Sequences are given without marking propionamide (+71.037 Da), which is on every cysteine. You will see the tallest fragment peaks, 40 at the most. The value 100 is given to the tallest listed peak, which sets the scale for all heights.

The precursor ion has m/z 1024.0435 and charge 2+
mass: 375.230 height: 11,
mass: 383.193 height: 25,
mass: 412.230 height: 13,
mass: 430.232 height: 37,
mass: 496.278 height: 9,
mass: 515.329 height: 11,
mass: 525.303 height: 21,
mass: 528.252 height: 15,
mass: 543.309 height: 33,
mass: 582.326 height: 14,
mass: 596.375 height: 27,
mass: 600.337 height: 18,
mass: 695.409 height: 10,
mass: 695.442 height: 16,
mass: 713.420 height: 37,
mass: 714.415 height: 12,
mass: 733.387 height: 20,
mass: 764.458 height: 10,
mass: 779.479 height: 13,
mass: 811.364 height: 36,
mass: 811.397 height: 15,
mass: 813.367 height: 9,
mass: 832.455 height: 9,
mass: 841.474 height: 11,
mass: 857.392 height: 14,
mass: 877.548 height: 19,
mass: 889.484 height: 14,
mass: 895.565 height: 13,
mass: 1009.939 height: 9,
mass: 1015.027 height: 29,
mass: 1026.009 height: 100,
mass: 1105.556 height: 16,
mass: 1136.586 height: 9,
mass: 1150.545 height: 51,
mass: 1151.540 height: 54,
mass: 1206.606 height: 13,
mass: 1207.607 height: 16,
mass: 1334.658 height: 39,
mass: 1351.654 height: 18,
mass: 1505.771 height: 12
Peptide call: LGSTAIGIQTSEGVCLAVEK (prob. 0.99)
PTMs: only the fixed ones
Formula: C87H151N23O31S
Calculated monoisotopic mass: 2046.0667 Da
Matched intensity: 41%
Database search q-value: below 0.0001
Protein: Proteasome subunit alpha type-5 (PSMA5, P28066)
Residues: 33-52
Stretches of unproven order: L1-A5, S11-E12, C15-A17, V18-K20
Labelled peaks: 375.230 = y3 | 733.387 = y6 | 832.455 = y7 | 889.484 = y8 | 1105.556 = y10 | 1206.606 = y11 | 1334.658 = y12 | 430.232 = b5 | 543.309 = b6 | 600.337 = b7 | 713.420 = b8 | 841.474 = b9 | 525.303 = b6-H2O | 582.326 = b7-H2O | 695.409 = b8-H2O | 1015.027 = precursor-H2O++ | 1207.607 = y11 M+1

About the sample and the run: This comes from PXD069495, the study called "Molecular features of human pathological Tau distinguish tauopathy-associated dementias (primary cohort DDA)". The biological material was derived from Homo sapiens. Experimental condition: material: cerebral cortex; clinical group: chronic traumatic encephalopathy; extract: sarkosyl-insoluble fraction. The protease here was trypsin. Instrument used: timsTOF Pro.